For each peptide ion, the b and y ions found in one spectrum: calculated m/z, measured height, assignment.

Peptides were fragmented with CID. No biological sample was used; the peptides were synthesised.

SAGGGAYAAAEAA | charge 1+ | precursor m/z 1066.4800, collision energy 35
401.1779 <1> = b6
503.2460 <4> = y6
564.2413 <1> = b7
635.2784 <8> = b8
666.3093 <3> = y7
706.3155 <10> = b9
777.3526 <2> = b10
906.3952 <64> = b11
908.4108 <7> = y11
977.4323 <100> = b12
979.4479 <2> = y12

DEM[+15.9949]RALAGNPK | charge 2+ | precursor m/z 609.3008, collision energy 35
244.1656 <27> = y2
415.2299 <7> = y4
486.2671 <13> = y5
487.2660 <73> = y9(2+)
536.2480 <20> = b10(2+)
551.7873 <100> = y10(2+)
599.3511 <13> = y6
732.3345 <7> = b6
803.3716 <13> = b7
974.4360 <53> = b9

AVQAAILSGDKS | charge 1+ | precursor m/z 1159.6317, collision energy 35
370.2085 <12> = b4
406.1932 <6> = y4
441.2456 <44> = b5
493.2253 <36> = y5
554.3297 <100> = b6
606.3093 <89> = y6
667.4138 <87> = b7
719.3934 <46> = y7
754.4457 <47> = b8
790.4305 <49> = y8
811.4672 <11> = b9
861.4677 <60> = y9
926.4942 <49> = b10
1054.5891 <91> = b11
1088.5946 <6> = y11

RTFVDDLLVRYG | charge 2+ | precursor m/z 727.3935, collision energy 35
395.2037 <6> = y3
494.2722 <19> = y4
504.2929 <6> = b4
607.3562 <38> = y5
608.3458 <62> = b10(2+)
619.3198 <100> = b5
689.8775 <44> = b11(2+)
720.4403 <88> = y6
734.3468 <56> = b6
835.4672 <100> = y7
847.4308 <12> = b7
950.4942 <12> = y8
960.5149 <19> = b8
1059.5834 <19> = b9
1297.6787 <12> = y11

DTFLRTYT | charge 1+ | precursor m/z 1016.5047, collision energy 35
364.1503 <1> = b3
477.2344 <1> = b4
540.2776 <1> = y4
633.3355 <9> = b5
653.3617 <1> = y5
734.3832 <4> = b6
800.4301 <6> = y6
897.4465 <11> = b7
901.4778 <100> = y7

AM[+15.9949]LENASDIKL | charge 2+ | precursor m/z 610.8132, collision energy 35
219.0798 <16> = b2
260.1969 <61> = y2
332.1638 <17> = b3
373.2809 <27> = y3
380.7136 <4> = y7(2+)
445.2349 <1> = y8(2+)
461.2065 <16> = b4
488.3079 <17> = y4
501.7769 <3> = y9(2+)
545.2659 <27> = b10(2+)
575.3399 <48> = y5
646.3770 <31> = y6
733.3185 <6> = b7
760.4199 <31> = y7
848.3455 <26> = b8
889.4625 <31> = y8
961.4295 <100> = b9
1002.5466 <86> = y9
1089.5245 <2> = b10

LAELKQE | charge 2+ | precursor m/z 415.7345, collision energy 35
148.0604 <6> = y1
185.1284 <48> = b2
259.1526 <1> = y4(2+)
276.1190 <3> = y2
314.1711 <25> = b3
323.6740 <4> = y5(2+)
342.2080 <4> = b6(2+)
359.1925 <2> = y6(2+)
404.2140 <21> = y3
427.2551 <7> = b4
517.2980 <32> = y4
555.3501 <2> = b5
646.3406 <100> = y5
683.4086 <11> = b6
717.3777 <15> = y6